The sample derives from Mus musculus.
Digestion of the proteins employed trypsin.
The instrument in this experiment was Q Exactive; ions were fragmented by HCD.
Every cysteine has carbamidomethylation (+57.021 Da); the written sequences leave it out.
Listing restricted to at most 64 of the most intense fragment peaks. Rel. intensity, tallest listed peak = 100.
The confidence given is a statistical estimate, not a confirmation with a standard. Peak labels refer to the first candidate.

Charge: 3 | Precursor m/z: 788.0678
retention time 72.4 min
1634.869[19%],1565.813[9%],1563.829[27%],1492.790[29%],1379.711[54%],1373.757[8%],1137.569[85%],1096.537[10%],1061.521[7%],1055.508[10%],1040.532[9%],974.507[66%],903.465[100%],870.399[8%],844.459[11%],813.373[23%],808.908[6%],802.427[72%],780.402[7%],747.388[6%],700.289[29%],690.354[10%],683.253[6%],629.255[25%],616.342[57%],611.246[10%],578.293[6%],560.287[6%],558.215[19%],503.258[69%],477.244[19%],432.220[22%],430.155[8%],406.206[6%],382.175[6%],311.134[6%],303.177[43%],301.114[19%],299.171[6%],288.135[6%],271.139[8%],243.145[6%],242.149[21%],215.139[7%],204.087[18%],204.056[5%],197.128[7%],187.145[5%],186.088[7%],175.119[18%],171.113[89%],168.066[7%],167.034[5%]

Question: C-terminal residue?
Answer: Arginine, i.e. R.

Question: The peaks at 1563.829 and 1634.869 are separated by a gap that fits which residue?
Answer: Gap 71.040: alanine (A), residue mass 71.037.

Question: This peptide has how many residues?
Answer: A total of 21 residues.

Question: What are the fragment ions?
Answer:
171.113	b(2)
175.119	y(1)
186.088	internal AGG
242.149	b(3)
271.139	internal QAA
288.135	internal TW
299.171	b(4)
301.114	internal AGGD
303.177	y(2)
406.206	internal K(+114.04)Y
430.155	internal GDEQ
432.220	y(3)
477.244	internal K(+114.04)YA
503.258	y(4)
560.287	y(9)-H2O(2+)
578.293	internal K(+114.04)YAT
616.342	y(5)
690.354	y(10)(2+)
802.427	y(6)
870.399	b(10)
903.465	y(7)
974.507	y(8)
1096.537	y(19)(2+)
1137.569	y(9)
1379.711	y(10)
1492.790	y(11)
1563.829	y(12)
1634.869	y(13)

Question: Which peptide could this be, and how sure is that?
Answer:
#1 AVAGGDEQAAIK(+114.04)YATWLAEQR	confident, 99%

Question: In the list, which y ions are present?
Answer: y1, y2, y3, y4, y5, y6, y7, y8, y9, y10, y11, y12, y13 and y19.

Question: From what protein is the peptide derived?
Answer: RanBP-type and C3HC4-type zinc finger-containing protein 1 (Rbck1, Q9WUB0), residues 18 to 38.

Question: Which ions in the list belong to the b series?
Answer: b2, b3, b4 and b10.